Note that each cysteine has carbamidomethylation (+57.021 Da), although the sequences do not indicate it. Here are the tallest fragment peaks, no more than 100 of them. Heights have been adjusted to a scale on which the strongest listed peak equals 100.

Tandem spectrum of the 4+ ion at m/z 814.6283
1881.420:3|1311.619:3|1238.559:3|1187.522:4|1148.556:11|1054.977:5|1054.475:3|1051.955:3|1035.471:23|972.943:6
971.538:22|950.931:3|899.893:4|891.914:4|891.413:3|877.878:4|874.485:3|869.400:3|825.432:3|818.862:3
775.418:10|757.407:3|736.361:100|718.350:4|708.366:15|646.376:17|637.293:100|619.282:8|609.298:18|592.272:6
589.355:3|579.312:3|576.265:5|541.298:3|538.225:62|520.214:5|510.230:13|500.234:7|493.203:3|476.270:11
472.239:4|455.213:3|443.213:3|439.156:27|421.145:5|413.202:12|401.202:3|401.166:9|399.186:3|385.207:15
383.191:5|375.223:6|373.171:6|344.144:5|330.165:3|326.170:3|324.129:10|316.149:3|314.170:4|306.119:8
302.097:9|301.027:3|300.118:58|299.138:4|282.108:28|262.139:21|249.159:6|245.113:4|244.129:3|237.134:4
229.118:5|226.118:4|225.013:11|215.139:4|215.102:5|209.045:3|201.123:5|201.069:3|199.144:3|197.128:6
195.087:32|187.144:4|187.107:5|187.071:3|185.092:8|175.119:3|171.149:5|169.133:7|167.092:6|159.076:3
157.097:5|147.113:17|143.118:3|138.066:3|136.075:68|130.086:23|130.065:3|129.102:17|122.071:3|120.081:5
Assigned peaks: no assignments
Rank 1: not identified
Measured neutral mass: 3254.484 Da

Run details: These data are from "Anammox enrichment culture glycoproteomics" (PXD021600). The study covers Candidatus Kuenenia stuttgartensis and Candidatus Brocadia sapporoensis. Digest: trypsin. Precursors were fragmented using HCD; instrument: Q Exactive.